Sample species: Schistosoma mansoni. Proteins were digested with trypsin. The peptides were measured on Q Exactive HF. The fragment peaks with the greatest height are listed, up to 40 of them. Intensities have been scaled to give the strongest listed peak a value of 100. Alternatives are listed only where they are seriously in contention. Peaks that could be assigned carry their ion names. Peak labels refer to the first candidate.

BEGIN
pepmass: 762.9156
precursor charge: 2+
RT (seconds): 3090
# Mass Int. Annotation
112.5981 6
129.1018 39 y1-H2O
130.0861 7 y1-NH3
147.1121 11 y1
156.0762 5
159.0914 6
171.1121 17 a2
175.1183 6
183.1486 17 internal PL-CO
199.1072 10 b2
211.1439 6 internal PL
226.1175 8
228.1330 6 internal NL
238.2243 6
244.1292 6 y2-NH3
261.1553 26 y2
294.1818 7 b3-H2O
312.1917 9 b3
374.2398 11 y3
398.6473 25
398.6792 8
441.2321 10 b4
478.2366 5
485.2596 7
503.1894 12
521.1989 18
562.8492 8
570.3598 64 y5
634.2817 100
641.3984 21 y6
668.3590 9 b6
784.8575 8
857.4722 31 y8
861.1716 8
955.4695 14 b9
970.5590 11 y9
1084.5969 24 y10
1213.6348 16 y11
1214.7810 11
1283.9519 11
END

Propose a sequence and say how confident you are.
#1 TPLENLSEAPVINK - 99%